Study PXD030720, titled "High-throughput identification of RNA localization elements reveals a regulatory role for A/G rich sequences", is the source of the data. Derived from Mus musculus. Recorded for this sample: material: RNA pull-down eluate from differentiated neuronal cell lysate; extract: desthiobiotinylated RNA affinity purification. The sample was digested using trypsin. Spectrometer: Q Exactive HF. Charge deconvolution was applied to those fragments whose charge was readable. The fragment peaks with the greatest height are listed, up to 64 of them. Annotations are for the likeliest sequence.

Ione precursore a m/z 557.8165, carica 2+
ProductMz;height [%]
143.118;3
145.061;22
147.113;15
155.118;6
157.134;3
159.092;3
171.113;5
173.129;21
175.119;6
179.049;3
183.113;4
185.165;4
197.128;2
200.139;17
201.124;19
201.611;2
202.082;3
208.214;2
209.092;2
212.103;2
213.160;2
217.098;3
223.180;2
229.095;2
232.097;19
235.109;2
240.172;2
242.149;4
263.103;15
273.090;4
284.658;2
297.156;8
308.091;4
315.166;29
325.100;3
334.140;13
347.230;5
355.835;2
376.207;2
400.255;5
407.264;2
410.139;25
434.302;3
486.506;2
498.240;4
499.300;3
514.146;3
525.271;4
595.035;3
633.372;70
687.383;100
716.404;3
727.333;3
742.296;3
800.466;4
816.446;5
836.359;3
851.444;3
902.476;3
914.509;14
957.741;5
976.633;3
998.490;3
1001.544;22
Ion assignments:
mz,ion
147.113,y1 +K
347.230,y3 +SL
687.383,y6 +PGW
800.466,y7 +L
914.509,y8 +N
1001.544,y9 +S
201.124,b2 +LS
315.166,b3 +N
183.113,b2-H2O
297.156,b3-H2O
173.129,a2
202.082,internal-SN
159.092,W immonium
Best match: LSNLPGWSLK
Est. probability: 99%
PTMs: none | Elemental formula: C52H83N13O14 | Monoisotopic mass: 1113.6182 Da | Taxon: Mus musculus | Residues whose order the peaks leave open: P5-W7, S8-L9